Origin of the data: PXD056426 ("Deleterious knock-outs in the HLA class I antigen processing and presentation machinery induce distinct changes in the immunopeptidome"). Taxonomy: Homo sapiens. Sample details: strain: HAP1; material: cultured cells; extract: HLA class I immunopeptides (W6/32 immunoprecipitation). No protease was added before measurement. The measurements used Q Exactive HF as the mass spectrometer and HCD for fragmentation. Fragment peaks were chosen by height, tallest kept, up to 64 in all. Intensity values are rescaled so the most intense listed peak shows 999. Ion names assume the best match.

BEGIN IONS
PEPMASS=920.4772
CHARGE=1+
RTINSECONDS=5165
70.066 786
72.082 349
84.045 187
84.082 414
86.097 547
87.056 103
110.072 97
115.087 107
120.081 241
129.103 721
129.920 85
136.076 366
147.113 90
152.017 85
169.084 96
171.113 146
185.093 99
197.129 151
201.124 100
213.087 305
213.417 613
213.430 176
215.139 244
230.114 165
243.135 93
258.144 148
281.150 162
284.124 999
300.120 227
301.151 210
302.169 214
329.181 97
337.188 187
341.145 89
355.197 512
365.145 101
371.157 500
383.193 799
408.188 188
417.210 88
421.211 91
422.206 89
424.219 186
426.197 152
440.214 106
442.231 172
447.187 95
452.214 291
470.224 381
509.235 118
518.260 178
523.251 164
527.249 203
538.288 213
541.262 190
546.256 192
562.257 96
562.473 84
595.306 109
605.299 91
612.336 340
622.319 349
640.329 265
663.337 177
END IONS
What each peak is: {"281.150": "y2 +YV", "663.337": "y6", "171.113": "b2 +GL", "258.144": "b3 +S", "355.197": "b4 +P", "470.224": "b5 +D", "541.262": "b6 +A", "640.329": "b7 +V", "337.188": "b4-H2O", "452.214": "b5-H2O", "523.251": "b6-H2O", "622.319": "b7-H2O", "442.231": "a5", "612.336": "a7", "284.124": "internal PDA", "300.120": "internal SPD", "371.157": "internal SPDA", "383.193": "internal PDAV", "546.256": "internal PDAVY", "70.066": "imm P", "72.082": "imm V", "86.097": "imm L/I", "136.076": "imm Y"}
Best match: GLSPDAVYV
P(correct): 0.99
Modifications: none | Calculated monoisotopic mass: 919.4651 Da | Bond coverage: 6 of 8 | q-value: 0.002 | From protein: F-box only protein 8 (FBXO8, Q9NRD0)